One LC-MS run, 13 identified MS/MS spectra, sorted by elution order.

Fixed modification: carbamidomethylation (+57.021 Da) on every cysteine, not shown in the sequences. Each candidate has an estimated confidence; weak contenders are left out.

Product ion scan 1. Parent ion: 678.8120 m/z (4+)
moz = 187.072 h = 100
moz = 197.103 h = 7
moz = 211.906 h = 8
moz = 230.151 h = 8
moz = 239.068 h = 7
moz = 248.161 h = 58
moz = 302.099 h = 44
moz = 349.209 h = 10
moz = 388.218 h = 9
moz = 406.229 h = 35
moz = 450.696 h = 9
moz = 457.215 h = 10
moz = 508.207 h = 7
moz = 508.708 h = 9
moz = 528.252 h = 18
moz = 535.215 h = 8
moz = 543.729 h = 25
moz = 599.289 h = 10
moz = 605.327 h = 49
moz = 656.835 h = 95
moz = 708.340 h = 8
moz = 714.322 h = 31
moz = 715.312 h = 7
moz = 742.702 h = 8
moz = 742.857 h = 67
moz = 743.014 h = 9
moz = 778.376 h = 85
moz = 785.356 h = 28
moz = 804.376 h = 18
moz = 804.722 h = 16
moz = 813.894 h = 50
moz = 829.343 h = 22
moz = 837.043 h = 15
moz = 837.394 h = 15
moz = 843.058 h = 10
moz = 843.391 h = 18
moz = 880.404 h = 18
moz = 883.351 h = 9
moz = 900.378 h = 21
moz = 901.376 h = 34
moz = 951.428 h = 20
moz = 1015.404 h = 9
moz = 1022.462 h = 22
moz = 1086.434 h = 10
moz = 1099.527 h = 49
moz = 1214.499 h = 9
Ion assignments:
* 248.161 = y2
* 349.209 = y3
* 406.229 = y4
* 605.327 = y6
* 1099.527 = y11
* 656.835 = y13^2
* 742.857 = y15^2
* 778.376 = y16^2
* 813.894 = y17^2
* 804.376 = y24^3
* 187.072 = b2
* 302.099 = b3
* 901.376 = b8
* 1015.404 = b9
* 508.207 = b9^2
* 1086.434 = b10
* 543.729 = b10^2
* 230.151 = y2-H2O
* 388.218 = y4-H2O
* 883.351 = b8-H2O
* 535.215 = b10-NH3^2
* 528.252 = int ERQN
* 508.708 = b9^2 iso1
Best match: DADGEERQNAAAGDGRPGPQDAQGTTK 99%

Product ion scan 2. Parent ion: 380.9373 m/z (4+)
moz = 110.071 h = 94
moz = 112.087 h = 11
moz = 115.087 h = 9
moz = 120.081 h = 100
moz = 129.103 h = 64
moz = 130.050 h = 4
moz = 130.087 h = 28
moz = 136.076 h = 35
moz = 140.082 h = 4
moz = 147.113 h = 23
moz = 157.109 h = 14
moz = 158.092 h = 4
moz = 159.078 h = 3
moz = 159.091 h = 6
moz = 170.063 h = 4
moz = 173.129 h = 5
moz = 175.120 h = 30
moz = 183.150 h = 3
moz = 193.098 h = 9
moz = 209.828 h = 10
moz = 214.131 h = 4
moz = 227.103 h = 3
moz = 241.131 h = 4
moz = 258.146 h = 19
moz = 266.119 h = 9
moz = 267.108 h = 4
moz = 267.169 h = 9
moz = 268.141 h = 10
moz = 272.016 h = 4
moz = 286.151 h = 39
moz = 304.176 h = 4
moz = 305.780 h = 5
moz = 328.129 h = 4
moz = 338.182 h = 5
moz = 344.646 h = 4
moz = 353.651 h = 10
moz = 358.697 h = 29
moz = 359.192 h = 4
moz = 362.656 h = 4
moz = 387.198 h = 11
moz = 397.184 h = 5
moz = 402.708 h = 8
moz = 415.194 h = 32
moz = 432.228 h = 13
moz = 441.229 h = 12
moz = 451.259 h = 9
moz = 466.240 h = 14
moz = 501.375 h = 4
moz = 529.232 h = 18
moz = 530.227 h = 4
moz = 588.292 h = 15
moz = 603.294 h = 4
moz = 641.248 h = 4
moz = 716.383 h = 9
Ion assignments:
* 147.113 = y1
* 716.383 = y5
* 358.697 = y5^2
* 432.228 = y6^2
* 286.151 = b2
* 415.194 = b3
* 529.232 = b4
* 129.103 = y1-H2O
* 130.087 = y1-NH3
* 258.146 = y2-H2O
* 268.141 = b2-H2O
* 397.184 = b3-H2O
* 641.248 = b5-NH3
* 387.198 = a3
* 267.108 = int HE
* 304.176 = int FR
* 110.071 = Imm-H
* 112.087 = Imm-R-NH3
* 120.081 = Imm-F
Best match: REENEFFRHEK 99%

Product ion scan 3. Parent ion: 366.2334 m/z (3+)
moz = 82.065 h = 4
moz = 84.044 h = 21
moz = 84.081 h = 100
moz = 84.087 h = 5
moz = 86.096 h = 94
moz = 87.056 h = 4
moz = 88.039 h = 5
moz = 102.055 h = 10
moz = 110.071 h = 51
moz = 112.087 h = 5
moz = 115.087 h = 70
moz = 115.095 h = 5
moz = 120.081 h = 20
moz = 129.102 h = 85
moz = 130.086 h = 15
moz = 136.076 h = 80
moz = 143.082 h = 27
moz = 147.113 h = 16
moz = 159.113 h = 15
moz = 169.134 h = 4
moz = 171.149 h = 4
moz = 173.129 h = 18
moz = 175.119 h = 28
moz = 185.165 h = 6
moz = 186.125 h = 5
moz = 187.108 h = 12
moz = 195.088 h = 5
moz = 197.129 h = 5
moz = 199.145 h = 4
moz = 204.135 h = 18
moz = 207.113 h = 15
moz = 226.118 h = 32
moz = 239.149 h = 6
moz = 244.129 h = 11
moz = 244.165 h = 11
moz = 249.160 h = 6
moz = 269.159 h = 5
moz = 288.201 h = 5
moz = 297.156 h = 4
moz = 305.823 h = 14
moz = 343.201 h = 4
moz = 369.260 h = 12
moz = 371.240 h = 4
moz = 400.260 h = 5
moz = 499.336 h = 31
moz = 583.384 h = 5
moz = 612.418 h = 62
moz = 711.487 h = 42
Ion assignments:
* 147.113 = y1
* 244.165 = y2
* 499.336 = y4
* 612.418 = y5
* 711.487 = y6
* 143.082 = b2
* 129.102 = y1-H2O
* 130.086 = y1-NH3
* 115.087 = a2
* 226.118 = int GSV-H2O
* 244.129 = int GSV
* 369.260 = int LVR
* 84.081 = Imm-K-NH3
* 86.096 = Imm-L/I
* 112.087 = Imm-R-NH3
Best match: AAGSVVLVRPK 99%

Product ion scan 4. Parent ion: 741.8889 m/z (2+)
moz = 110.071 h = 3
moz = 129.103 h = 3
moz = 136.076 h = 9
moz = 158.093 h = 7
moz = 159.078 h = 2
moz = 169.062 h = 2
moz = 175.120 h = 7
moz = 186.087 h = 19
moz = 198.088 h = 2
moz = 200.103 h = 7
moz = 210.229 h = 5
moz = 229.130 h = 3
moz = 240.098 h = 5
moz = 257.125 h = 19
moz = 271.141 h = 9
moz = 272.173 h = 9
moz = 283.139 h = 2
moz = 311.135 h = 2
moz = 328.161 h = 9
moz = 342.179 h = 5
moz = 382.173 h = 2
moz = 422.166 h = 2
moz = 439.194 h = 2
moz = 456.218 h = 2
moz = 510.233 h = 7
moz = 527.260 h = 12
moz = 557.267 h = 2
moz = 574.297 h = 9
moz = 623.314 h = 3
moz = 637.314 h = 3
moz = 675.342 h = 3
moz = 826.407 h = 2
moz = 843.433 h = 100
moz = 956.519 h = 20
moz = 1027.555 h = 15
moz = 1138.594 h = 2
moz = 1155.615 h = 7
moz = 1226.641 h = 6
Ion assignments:
* 175.120 = y1
* 574.297 = y5
* 675.342 = y6
* 843.433 = y8
* 956.519 = y9
* 1027.555 = y10
* 1155.615 = y11
* 1226.641 = y12
* 186.087 = b2
* 257.125 = b3
* 328.161 = b4
* 456.218 = b5
* 527.260 = b6
* 557.267 = y5-NH3
* 826.407 = y8-NH3
* 1138.594 = y11-NH3
* 169.062 = b2-NH3
* 240.098 = b3-NH3
* 311.135 = b4-NH3
* 439.194 = b5-NH3
* 510.233 = b6-NH3
* 623.314 = b7-NH3
* 158.093 = a2
* 229.130 = a3
* 200.103 = int AQ
* 271.141 = int AAQ
* 342.179 = int AAAQ
Best match: NAAAQALPATPQSSR 99%

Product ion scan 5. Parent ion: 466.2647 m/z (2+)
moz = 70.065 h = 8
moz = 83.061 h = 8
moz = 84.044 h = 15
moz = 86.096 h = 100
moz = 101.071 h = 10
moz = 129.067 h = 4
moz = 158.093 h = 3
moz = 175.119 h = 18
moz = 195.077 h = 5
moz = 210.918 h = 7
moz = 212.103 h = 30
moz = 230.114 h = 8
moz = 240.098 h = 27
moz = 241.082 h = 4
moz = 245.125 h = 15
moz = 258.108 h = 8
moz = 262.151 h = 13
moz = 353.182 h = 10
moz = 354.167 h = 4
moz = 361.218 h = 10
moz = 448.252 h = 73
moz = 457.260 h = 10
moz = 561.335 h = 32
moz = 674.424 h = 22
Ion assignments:
* 175.119 = y1
* 262.151 = y2
* 361.218 = y3
* 448.252 = y4
* 561.335 = y5
* 674.424 = y6
* 258.108 = b2
* 158.093 = y1-NH3
* 245.125 = y2-NH3
* 240.098 = b2-H2O
* 241.082 = b2-NH3
* 353.182 = b3-H2O
* 354.167 = b3-NH3
* 101.071 = a1
* 230.114 = a2
* 457.260 = prec-H2O^2
* 84.044 = Imm-E-H2O
* 86.096 = Imm-L/I
Best match: QELLSVSR 99%

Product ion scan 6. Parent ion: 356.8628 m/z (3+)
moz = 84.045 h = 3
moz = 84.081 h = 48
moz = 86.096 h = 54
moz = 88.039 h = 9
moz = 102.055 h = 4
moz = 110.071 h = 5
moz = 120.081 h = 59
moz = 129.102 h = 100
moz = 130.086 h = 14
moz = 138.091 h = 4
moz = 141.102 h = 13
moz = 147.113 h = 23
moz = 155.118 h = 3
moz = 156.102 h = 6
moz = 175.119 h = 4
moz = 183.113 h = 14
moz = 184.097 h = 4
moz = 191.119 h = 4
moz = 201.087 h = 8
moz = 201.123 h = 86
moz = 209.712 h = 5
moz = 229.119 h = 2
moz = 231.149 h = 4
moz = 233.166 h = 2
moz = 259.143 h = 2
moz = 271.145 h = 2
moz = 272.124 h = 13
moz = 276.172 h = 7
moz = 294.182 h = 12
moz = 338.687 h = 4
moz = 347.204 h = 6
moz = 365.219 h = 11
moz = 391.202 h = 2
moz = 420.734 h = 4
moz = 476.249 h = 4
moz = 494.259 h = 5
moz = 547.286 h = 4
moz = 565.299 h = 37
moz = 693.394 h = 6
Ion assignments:
* 147.113 = y1
* 294.182 = y2
* 365.219 = y3
* 183.113 = y3^2
* 494.259 = y4
* 565.299 = y5
* 693.394 = y6
* 347.204 = y6^2
* 420.734 = y7^2
* 229.119 = b2
* 129.102 = y1-H2O
* 130.086 = y1-NH3
* 276.172 = y2-H2O
* 476.249 = y4-H2O
* 547.286 = y5-H2O
* 338.687 = y6-NH3^2
* 88.039 = a1
* 201.123 = a2
* 201.087 = int AE
* 272.124 = int AEA
* 84.045 = Imm-E-H2O
* 84.081 = Imm-K-NH3
* 86.096 = Imm-L/I
* 102.055 = Imm-E
* 120.081 = Imm-F
Best match: DLFKAEAFK 99%

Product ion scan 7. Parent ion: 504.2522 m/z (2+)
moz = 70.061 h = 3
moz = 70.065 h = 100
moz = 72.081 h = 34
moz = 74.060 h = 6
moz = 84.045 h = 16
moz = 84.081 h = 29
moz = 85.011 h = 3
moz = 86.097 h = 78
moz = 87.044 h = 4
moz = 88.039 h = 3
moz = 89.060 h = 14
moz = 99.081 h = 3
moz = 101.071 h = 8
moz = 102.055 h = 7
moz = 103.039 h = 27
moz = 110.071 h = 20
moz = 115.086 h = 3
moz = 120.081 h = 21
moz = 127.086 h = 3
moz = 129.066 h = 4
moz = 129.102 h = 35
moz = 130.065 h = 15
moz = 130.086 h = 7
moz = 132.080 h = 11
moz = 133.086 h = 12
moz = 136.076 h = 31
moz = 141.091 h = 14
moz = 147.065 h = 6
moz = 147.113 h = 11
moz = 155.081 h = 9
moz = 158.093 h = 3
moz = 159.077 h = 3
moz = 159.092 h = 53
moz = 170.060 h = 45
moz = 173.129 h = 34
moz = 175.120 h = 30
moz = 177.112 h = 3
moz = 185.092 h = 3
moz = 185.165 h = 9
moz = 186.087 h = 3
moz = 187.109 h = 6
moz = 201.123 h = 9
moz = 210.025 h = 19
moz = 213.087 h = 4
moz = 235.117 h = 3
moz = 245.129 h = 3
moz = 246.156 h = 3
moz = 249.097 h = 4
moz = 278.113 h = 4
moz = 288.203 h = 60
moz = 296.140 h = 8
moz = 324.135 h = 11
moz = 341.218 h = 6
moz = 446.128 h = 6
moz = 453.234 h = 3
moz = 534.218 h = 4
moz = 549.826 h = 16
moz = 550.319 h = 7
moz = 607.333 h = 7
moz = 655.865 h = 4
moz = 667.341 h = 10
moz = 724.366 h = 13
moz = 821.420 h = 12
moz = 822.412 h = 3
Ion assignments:
* 175.120 = y1
* 288.203 = y2
* 667.341 = y5
* 724.366 = y6
* 821.420 = y7
* 158.093 = y1-NH3
* 127.086 = int PG-CO
* 155.081 = int PG
* 534.218 = int PGYTD
* 70.065 = Imm-P
* 74.060 = Imm-T
* 86.097 = Imm-L/I
* 88.039 = Imm-D
* 136.076 = Imm-Y
* 159.092 = Imm-W
Best match: WPGYTDLR 98%

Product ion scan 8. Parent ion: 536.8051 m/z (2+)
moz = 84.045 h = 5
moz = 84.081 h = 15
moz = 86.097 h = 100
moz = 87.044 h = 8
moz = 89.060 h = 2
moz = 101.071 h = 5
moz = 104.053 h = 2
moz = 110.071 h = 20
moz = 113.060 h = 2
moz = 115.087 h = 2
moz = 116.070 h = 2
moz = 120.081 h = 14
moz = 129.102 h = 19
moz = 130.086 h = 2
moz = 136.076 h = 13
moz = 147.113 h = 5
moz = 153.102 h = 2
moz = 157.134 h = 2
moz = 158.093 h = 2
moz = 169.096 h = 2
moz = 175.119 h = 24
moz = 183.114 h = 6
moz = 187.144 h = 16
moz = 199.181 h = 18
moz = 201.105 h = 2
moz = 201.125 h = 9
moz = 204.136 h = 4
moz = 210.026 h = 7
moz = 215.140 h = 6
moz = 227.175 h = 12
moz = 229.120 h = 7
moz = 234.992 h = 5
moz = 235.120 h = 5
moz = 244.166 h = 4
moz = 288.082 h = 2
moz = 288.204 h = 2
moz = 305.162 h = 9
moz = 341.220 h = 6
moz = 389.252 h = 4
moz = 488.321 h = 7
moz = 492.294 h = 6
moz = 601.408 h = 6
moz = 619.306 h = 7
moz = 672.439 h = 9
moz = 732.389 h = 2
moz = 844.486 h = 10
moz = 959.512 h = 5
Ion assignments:
* 175.119 = y1
* 288.204 = y2
* 389.252 = y3
* 488.321 = y4
* 601.408 = y5
* 672.439 = y6
* 844.486 = y8
* 959.512 = y9
* 229.120 = b2
* 158.093 = y1-NH3
* 201.125 = a2
* 187.144 = int TL-CO
* 215.140 = int TL
* 288.082 = int DGD
* 86.097 = Imm-L/I
Best match: IDGDALVTLR 99%

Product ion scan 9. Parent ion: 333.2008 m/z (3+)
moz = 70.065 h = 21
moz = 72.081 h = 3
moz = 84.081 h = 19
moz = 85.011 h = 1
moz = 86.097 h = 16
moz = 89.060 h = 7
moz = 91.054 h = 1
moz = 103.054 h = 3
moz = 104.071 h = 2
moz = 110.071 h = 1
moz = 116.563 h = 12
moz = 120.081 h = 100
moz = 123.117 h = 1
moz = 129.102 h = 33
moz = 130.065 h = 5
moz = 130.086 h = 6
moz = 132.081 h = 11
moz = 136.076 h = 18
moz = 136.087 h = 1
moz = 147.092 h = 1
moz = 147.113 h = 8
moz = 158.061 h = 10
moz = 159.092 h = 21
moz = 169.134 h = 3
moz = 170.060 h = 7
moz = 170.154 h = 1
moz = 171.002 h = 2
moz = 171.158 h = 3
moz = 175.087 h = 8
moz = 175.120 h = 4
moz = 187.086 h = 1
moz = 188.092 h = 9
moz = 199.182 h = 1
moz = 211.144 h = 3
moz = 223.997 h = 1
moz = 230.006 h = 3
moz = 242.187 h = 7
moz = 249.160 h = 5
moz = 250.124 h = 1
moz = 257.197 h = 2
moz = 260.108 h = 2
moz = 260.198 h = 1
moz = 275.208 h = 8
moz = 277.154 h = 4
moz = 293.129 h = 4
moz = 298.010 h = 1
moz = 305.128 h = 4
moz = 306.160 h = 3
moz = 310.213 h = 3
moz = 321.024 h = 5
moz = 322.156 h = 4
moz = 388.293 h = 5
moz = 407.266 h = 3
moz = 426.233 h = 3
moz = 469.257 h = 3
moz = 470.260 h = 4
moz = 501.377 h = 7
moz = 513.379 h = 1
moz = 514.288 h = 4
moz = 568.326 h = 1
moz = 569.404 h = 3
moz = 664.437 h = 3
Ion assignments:
* 147.113 = y1
* 275.208 = y2
* 388.293 = y3
* 501.377 = y4
* 664.437 = y5
* 129.102 = y1-H2O
* 130.086 = y1-NH3
* 257.197 = y2-H2O
* 306.160 = a2
* 242.187 = int LK
* 249.160 = int YL-CO
* 277.154 = int YL
* 84.081 = Imm-K-NH3
* 86.097 = Imm-L/I
* 120.081 = Imm-F
* 136.076 = Imm-Y
* 159.092 = Imm-W
Best match: FWYLLKK 98%

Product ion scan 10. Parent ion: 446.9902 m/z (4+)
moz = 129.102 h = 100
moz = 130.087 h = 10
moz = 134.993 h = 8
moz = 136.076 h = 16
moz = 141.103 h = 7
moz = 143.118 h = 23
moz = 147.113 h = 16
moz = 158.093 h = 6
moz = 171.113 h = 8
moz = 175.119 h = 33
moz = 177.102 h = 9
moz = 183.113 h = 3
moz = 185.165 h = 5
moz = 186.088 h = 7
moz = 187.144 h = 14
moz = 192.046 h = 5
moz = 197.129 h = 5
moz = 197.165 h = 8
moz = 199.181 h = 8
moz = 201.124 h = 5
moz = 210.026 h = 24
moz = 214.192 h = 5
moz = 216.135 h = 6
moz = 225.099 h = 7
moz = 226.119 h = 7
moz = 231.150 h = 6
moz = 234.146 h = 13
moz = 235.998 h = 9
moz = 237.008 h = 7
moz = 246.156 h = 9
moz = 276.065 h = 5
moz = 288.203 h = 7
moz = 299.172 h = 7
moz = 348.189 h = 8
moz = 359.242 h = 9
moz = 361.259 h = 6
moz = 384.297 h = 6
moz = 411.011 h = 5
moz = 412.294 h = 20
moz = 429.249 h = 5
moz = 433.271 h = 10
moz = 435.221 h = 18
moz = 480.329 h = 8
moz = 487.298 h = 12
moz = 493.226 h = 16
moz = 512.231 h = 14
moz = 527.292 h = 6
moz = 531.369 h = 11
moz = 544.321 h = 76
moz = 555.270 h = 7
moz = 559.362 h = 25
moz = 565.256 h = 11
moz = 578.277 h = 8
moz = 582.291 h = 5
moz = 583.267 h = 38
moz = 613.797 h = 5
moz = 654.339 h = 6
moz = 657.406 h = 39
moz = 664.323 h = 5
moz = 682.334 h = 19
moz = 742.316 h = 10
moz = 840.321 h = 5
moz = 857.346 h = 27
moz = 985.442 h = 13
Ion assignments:
* 147.113 = y1
* 234.146 = y2
* 348.189 = y3
* 435.221 = y4
* 582.291 = y5
* 742.316 = y6
* 857.346 = y7
* 985.442 = y8
* 493.226 = y8^2
* 578.277 = y10^2
* 613.797 = y11^2
* 412.294 = b4
* 559.362 = b5
* 129.102 = y1-H2O
* 130.087 = y1-NH3
* 216.135 = y2-H2O
* 840.321 = y7-NH3
* 214.192 = a2
* 384.297 = a4
* 531.369 = a5
Best match: KILGFAGIKDCFSNSK 99%

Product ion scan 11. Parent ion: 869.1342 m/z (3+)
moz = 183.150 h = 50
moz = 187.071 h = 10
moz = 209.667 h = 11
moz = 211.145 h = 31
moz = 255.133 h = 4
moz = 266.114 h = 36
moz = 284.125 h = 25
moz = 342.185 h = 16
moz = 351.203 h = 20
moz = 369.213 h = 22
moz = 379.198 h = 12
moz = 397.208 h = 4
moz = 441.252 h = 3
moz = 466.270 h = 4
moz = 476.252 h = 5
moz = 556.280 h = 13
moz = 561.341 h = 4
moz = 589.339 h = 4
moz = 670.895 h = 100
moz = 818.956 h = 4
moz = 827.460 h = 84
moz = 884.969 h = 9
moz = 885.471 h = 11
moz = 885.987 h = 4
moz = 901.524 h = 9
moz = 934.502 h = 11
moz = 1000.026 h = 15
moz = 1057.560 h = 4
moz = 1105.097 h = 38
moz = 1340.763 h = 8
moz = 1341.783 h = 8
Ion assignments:
* 901.524 = y8
* 1340.763 = y12
* 670.895 = y12^2
* 827.460 = y15^2
* 884.969 = y16^2
* 934.502 = y17^2
* 1000.026 = y18^2
* 1105.097 = y20^2
* 187.071 = b2
* 284.125 = b3
* 397.208 = b4
* 818.956 = y15-NH3^2
* 266.114 = b3-H2O
* 379.198 = b4-H2O
* 476.252 = b5-H2O
* 589.339 = b6-H2O
* 369.213 = a4
* 183.150 = int PL-CO
* 211.145 = int PL
* 342.185 = int PIM
* 441.252 = int PIMV
* 556.280 = int PIMVD
* 885.471 = y16^2 iso1
Best match: EGPLPIMVDPTDPVSRPVAYKPAR 90%

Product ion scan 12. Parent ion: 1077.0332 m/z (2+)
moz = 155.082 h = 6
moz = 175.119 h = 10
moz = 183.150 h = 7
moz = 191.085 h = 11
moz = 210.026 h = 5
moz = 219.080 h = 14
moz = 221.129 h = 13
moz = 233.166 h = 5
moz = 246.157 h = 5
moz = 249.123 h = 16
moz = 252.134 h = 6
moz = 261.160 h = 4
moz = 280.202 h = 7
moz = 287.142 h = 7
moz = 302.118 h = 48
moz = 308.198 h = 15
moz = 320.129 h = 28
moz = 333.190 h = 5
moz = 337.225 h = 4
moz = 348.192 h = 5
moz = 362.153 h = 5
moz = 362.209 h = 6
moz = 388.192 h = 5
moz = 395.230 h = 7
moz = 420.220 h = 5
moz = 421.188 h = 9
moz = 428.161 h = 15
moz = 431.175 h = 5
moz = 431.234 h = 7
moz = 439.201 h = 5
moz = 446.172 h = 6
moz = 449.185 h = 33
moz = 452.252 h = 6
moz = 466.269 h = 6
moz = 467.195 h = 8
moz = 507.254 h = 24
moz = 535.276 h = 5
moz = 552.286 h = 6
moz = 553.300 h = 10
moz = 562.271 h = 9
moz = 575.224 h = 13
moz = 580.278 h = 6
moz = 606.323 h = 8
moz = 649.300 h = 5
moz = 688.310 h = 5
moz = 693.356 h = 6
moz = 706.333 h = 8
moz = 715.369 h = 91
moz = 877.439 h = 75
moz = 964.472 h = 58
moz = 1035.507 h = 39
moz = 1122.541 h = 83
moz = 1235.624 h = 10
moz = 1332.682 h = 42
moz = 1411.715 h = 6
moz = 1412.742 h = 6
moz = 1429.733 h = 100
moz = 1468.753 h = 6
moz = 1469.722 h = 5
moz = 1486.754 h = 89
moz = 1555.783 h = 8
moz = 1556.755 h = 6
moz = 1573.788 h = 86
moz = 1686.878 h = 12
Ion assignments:
* 175.119 = y1
* 246.157 = y2
* 333.190 = y3
* 420.220 = y4
* 507.254 = y5
* 606.323 = y6
* 693.356 = y7
* 877.439 = y9
* 964.472 = y10
* 1035.507 = y11
* 1122.541 = y12
* 1235.624 = y13
* 1332.682 = y14
* 1429.733 = y15
* 715.369 = y15^2
* 1486.754 = y16
* 1573.788 = y17
* 1686.878 = y18
* 219.080 = b2
* 320.129 = b3
* 467.195 = b4
* 580.278 = b5
* 1411.715 = y15-H2O
* 1468.753 = y16-H2O
* 1469.722 = y16-NH3
* 1555.783 = y17-H2O
* 1556.755 = y17-NH3
* 302.118 = b3-H2O
* 449.185 = b4-H2O
* 562.271 = b5-H2O
* 649.300 = b6-H2O
* 706.333 = b7-H2O
* 191.085 = a2
* 439.201 = a4
* 552.286 = a5
* 155.082 = int GP
* 221.129 = int TF-CO
* 233.166 = int FL-CO
* 249.123 = int TF
* 252.134 = int GPP
* 261.160 = int FL
* 308.198 = int PPI
* 348.192 = int FLS
* 362.209 = int TFL
* 395.230 = int PPIS
* 466.269 = int PPISA
* 553.300 = int PPISAS
Best match: SMTFLSGPPISASPSSVSSSAR 99%

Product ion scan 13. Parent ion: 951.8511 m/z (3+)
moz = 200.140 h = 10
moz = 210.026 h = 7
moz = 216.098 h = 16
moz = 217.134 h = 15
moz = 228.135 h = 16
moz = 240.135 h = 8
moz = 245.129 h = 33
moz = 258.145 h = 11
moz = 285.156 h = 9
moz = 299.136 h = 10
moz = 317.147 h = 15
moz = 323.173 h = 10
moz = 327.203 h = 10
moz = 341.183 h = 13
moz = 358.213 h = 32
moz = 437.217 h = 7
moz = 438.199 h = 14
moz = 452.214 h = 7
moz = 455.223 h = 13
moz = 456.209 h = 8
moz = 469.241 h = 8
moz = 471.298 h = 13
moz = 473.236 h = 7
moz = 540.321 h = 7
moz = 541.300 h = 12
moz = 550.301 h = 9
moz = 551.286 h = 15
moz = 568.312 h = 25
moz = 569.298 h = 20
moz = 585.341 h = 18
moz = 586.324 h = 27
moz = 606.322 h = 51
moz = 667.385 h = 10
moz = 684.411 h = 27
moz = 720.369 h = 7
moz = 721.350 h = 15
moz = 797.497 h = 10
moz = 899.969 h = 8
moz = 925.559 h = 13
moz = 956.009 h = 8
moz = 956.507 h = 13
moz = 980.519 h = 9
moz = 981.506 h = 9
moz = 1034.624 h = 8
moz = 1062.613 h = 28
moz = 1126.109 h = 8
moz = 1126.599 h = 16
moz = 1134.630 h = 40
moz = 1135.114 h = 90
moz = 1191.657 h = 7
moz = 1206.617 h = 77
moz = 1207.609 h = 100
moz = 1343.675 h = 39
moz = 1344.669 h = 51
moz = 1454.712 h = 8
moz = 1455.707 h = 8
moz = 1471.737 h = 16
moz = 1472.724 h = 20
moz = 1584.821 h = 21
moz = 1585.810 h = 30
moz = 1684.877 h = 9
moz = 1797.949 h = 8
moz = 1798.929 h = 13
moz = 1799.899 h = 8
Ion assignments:
* 606.322 = y6
* 720.369 = y7
* 980.519 = y9
* 1206.617 = y11
* 1343.675 = y12
* 1471.737 = y13
* 1584.821 = y14
* 1797.949 = y16
* 956.009 = y17^2
* 258.145 = b3
* 473.236 = b5
* 586.324 = b6
* 1454.712 = y13-NH3
* 1126.109 = y20-NH3^2
* 240.135 = b3-H2O
* 341.183 = b4-H2O
* 455.223 = b5-H2O
* 456.209 = b5-NH3
* 568.312 = b6-H2O
* 569.298 = b6-NH3
* 285.156 = int LNG
* 299.136 = int TTN-H2O
* 317.147 = int TTN
* 327.203 = int LNV
* 358.213 = int IPF
* 471.298 = int IPFI
* 585.341 = int PFILN
* 684.411 = int PFILNV
* 956.507 = y17^2 iso1
* 1344.669 = y12 iso1
* 1455.707 = y13-NH3 iso1
Best match: GVTTNIPFILNVLQHPEFLNGTATTR 90%

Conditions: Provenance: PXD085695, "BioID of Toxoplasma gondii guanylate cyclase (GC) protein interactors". The sample comes from Toxoplasma gondii RH. The study looks for proteins that interact with the Toxoplasma gondii guanylate cyclase (GC) complex using BioID proximity labeling. Tachyzoites expressing endogenously tagged GC-BirA-3HA and parental untagged tachyzoites were labeled with biotin, and biotinylated proteins were captured on streptavidin beads and identified by LC-MS/MS, with two biological replicates per line. Tachyzoites grown in HFF with 160 µM biotin for 18 h, lysed in RIPA; streptavidin magnetic bead capture, stringent washes, on-bead trypsin digestion; nanoLC-MS/MS on CSH C18 (2 h gradient), Q Exactive HF. Conditions of this sample: strain: RH; material: tachyzoites (purified from human foreskin fibroblasts); treatment: biotin 160 µM; time: 18 h; medium: D10 medium on human foreskin fibroblasts; extract: streptavidin pull-down of biotinylated proteins, on-bead trypsin digest. Proteins were proteolysed with trypsin.